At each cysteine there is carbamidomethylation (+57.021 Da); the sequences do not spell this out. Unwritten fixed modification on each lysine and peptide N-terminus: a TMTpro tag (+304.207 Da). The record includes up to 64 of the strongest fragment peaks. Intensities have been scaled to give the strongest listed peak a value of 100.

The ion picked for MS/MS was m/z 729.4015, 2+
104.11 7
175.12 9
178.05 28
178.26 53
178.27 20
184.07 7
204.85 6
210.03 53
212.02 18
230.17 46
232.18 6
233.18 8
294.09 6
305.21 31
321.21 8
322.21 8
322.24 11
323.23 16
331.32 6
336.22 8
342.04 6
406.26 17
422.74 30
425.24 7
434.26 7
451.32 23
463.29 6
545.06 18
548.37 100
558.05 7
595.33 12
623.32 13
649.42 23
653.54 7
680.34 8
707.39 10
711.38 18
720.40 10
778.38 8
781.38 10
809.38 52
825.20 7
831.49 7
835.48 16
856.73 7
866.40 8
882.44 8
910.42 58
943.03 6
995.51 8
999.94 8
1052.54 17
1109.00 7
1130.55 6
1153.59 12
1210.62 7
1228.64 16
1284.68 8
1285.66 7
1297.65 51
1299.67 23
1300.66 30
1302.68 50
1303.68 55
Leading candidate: TGCGETPK - 99%
Modifications: only the fixed ones
Theoretical neutral mass: 1456.7841 Da
Mass error: +3.0 ppm
Share of listed intensity explained: 35%
Bond coverage: 7 of 7
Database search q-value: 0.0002
Source protein: Sarcalumenin (Srl, Q7TQ48)
Taxon: Mus musculus
Measured neutral mass: 1456.788 Da
Order taken from the database: none
Fragment annotation:
305.21 → tag ion
406.26 → b1
451.32 → y1
463.29 → b2
548.37 → y2
595.33 → a3
623.32 → b3
649.42 → y3
680.34 → b4
720.40 → p-H2O(2+)
781.38 → a5
809.38 → b5
835.48 → y5
882.44 → a6
910.42 → b6
995.51 → y6
1052.54 → y7

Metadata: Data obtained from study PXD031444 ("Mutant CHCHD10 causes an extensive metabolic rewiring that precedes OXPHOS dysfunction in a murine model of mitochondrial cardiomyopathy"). The sample is from Mus musculus. Sample details: material: heart. Proteolysis: trypsin. The instrument was Orbitrap Fusion Lumos, and the fragmentation method was HCD.